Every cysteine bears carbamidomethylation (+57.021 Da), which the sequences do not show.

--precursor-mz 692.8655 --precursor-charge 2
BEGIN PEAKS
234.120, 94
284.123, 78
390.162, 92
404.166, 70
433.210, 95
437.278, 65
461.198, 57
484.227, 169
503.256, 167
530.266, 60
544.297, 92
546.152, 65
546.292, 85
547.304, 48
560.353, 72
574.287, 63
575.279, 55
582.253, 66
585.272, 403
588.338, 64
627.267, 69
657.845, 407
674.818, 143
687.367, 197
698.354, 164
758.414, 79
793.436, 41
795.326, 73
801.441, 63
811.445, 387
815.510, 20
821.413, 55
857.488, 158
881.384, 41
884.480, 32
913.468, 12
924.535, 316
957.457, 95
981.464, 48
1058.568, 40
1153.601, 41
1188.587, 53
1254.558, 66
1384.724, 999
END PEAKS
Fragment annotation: y4 = 484.227; y5 = 585.272; y6 = 698.354; y7 = 811.445; y8 = 924.535; y9^2+ = 544.297; b4 = 461.198; b5 = 574.287; b6 = 687.367; b10 = 1153.601; y7-H2O = 793.436; a4 = 433.210; a5 = 546.292; parent = 1384.724
Candidate: APEYLLLTHN[+0.9840]GR 0.95
Calculated monoisotopic mass: 1383.7147 Da
Precursor error: +1.3 ppm
Share of listed intensity explained: 56%

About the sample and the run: Organism: Nicotiana benthamiana. Sample conditions: material: leaf; treatment: TurboID-EYFP-p14 (bait); extract: streptavidin enrichment of biotinylated proteins; dose: 200 µM biotin; time: 40 h post-infiltration plus 6 h biotin; method: timsTOF Pro 2, DDA. The digestion used trypsin.